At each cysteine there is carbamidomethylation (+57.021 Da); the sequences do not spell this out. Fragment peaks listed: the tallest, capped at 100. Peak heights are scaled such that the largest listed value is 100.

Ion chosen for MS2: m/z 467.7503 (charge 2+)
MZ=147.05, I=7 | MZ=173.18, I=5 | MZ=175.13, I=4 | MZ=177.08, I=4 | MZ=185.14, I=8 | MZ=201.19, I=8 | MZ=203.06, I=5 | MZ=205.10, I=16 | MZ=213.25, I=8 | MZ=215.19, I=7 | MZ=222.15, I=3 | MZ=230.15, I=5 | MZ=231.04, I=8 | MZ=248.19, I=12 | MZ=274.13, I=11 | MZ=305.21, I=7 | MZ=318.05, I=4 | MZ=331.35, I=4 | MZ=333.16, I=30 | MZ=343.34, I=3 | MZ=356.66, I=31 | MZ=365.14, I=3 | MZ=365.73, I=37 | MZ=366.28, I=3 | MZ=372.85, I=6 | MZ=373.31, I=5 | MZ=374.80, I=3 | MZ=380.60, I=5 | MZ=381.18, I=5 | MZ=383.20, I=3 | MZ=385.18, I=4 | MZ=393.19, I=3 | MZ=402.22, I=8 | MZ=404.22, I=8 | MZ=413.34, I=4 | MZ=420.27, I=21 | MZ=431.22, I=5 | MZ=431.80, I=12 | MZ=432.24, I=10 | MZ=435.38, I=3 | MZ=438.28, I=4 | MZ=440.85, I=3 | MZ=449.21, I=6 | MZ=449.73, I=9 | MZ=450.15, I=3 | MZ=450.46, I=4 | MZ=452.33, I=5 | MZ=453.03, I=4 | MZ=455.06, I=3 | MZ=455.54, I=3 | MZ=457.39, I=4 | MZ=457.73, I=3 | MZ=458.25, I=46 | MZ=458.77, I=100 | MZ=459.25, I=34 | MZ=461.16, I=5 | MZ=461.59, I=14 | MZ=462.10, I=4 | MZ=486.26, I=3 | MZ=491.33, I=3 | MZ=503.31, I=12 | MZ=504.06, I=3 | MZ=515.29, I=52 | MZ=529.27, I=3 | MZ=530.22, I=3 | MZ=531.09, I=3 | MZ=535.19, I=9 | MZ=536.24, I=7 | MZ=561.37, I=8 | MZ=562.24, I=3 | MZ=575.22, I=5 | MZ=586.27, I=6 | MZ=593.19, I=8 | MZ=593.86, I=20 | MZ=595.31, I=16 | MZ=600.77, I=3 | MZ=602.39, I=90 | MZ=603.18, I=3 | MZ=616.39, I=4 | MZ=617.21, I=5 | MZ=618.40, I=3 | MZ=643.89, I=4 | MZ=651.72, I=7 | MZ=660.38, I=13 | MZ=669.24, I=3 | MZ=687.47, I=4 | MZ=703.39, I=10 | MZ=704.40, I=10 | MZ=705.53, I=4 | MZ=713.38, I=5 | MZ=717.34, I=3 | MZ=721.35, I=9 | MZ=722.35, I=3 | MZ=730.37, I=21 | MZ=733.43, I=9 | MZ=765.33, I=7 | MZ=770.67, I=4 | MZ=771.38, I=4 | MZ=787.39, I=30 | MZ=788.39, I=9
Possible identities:
1. FGQSGPLTK (prob. 99%)
Elemental formula: C42H67N11O13
Calculated monoisotopic mass: 933.4920 Da
Precursor mass error: -6.3 ppm
Cleavages seen: 7 of 8
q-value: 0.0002
Source protein: Uncharacterized protein (AB1Y20_010016, A0AB34K3R1)
Protein positions: 104-112
Stretches of unproven order: P6-L7
Labelled peaks: 147.05 y1, 248.19 y2, 458.25 y4, 515.29 y5, 602.39 y6, 730.37 y7, 365.73 y7^2, 787.39 y8, 205.10 b2, 333.16 b3, 420.27 b4, 231.04 y2-NH3, 713.38 y7-NH3, 402.22 b4-H2O, 771.38 b8-NH3, 177.08 a2, 305.21 a3, 458.77 prec-H2O^2

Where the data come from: The specimen is from Prymnesium parvum. Sample conditions: strain: 12B1; material: lyophilized cell pellet; extract: tryptic peptides (urea/SDS lysate). The proteins were cleaved with trypsin. Mass spectrometer: Orbitrap Fusion. Fragmentation method: CID. The fragment scans are low resolution (about ±0.5 m/z).